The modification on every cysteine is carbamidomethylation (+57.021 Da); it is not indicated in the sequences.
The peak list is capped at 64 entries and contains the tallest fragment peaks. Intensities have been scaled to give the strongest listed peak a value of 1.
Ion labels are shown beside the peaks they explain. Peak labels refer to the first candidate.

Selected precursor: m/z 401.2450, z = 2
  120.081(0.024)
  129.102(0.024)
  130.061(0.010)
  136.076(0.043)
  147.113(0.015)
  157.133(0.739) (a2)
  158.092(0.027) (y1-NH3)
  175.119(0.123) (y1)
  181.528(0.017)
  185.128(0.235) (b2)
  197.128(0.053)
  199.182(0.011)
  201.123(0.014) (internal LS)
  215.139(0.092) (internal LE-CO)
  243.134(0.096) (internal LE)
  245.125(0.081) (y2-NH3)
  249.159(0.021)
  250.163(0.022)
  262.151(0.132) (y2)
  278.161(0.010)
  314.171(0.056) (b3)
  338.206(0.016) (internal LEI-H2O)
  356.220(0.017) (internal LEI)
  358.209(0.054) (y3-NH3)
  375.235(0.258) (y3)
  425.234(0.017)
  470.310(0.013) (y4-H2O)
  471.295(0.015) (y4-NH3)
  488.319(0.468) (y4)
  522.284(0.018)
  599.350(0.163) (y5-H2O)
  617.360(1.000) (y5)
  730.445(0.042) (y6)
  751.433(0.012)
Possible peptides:
1. ALEILSR (firm, 99%)
Molecular formula: C35H64N10O11; Mass error: -0.2 ppm; Intensity explained: 92%; Bond coverage: 6 of 6; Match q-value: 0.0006; Residues the ladder does not order: none

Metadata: The sample originates from Lepeophtheirus salmonis. The sample: material: cement (egg string material); time: adult female; extract: SDS-PAGE gel band at 100 kDa. Proteolysis: trypsin. Fragment spectra were generated by HCD and measured on Orbitrap Eclipse.